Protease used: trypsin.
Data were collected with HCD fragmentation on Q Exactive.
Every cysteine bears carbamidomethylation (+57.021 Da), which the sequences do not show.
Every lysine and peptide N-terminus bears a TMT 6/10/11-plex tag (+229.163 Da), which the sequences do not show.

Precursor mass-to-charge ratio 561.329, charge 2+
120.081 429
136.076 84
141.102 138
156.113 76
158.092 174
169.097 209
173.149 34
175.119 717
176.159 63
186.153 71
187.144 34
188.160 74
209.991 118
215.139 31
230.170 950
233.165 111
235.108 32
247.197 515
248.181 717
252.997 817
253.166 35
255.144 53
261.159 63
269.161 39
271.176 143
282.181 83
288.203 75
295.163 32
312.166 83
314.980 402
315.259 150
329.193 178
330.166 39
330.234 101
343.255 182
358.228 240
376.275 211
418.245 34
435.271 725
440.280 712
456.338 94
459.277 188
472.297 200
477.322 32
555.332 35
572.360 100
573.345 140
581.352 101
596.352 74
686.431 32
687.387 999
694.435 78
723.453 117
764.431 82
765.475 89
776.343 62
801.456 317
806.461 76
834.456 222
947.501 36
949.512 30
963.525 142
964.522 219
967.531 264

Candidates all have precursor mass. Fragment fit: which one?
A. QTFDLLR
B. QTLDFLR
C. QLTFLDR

The answer is B, QTLDFLR. In terms of matched b and y ions, the counts are 6 for A, 9 for B and 4 for C.

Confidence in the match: 0.99
Assigned peaks: {"y1": 175.12, "y2": 288.20, "y3": 435.27, "y6": 764.43, "b1": 358.23, "b2": 459.28, "b3": 572.36, "b4": 687.39, "b5": 834.46, "y1-NH3": 158.09, "y2-NH3": 271.18, "y3-NH3": 418.25, "b3-NH3": 555.33, "a1": 330.23, "a5": 806.46, "internal TLD": 330.17, "imm. F": 120.08, "whole tag": 230.17}